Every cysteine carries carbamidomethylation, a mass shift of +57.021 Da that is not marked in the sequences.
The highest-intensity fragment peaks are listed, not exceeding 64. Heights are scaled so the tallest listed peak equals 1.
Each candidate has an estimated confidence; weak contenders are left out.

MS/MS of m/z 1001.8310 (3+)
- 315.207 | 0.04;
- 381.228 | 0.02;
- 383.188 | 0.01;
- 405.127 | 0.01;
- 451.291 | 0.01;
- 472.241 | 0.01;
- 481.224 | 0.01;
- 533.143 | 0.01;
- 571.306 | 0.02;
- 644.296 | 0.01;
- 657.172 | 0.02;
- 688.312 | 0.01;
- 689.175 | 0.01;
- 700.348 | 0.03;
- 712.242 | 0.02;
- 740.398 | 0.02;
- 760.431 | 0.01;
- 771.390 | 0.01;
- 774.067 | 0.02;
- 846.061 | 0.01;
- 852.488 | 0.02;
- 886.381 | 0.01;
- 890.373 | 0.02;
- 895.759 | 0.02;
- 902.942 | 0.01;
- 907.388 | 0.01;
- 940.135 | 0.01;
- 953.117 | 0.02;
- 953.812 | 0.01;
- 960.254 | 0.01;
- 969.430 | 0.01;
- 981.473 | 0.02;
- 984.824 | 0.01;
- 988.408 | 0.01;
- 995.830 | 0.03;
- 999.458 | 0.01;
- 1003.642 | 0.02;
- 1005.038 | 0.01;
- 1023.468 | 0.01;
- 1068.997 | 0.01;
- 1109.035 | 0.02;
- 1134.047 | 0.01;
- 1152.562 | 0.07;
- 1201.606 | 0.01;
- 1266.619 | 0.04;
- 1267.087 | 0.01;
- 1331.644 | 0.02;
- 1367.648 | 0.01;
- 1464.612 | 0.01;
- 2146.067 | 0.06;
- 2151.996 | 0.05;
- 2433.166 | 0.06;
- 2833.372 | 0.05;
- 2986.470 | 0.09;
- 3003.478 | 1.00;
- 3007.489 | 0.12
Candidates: {"IGTAEVESALTEHPDCAEAAVIGVDHALK": 0.90}
Modifications: only the fixed ones | Theoretical neutral mass: 3002.4655 Da | Intensity explained: 66% | Source protein: Acetyl-coenzyme A synthetase (CHLRE_07g353450v5, A8JFR9) | Protein positions: 547-575 | Protein's organism: Chlamydomonas reinhardtii
What each peak is:
3003.478 → parent
1152.562 → y22^2
2146.067 → y20
2433.166 → y23
2151.996 → b21
2833.372 → y27
1266.619 → y24^2
700.348 → b7
995.830 → parent-H2O^3
571.306 → b6
852.488 → y8
1109.035 → y21^2
1201.606 → b12
472.241 → b5

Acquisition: The sample was prepared from Chlamydomonas reinhardtii. Sample conditions: material: purified mitochondria; extract: immunoprecipitation eluate. The proteins were cleaved with trypsin. Tandem mass spectra were obtained on Q Exactive.